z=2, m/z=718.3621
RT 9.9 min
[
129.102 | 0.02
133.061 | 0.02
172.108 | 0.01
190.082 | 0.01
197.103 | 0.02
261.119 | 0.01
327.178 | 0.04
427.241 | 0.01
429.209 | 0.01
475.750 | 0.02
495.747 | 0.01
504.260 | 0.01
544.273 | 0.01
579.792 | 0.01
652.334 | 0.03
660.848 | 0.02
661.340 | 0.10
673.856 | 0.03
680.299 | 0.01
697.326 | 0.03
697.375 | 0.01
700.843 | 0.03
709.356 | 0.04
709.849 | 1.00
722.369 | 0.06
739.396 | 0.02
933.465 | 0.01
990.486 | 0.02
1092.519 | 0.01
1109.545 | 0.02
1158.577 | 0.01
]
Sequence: (ac)-AGRGGAARPNGPAAGN
Chance of being right: 90%
PTMs: acetylation on the N-terminus; Elemental formula: C57H94N24O20; Calculated mass: 1434.7076 Da; Precursor error: +1.4 ppm; Explained intensity: 85%; Bonds covered: 7 of 15; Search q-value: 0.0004; Protein: Ras-related protein Rab-5C (Rab5c, P35278); Location: 2-17; Organism: Mus musculus; Neutral mass: 1434.710 Da
Identified fragments:
mz,ion
133.061,y1
190.082,y2
261.119,y3
429.209,y5
697.326,y8
1109.545,y13
327.178,b3
739.396,b8
475.750,b10 2+
504.260,b11 2+
652.334,b15 2+
680.299,y8-NH3
1092.519,y13-NH3
722.369,b8-NH3
933.465,b10-NH3
990.486,b11-NH3
495.747,b11-NH3 2+
544.273,b12-NH3 2+
1158.577,b13-NH3
579.792,b13-NH3 2+
709.356,p-H2O 2+
709.849,p-NH3 2+

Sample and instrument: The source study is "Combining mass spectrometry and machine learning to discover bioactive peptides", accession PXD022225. Organism of origin: Mus musculus. Enzyme: none (no digestion step). The fragments were produced by HCD.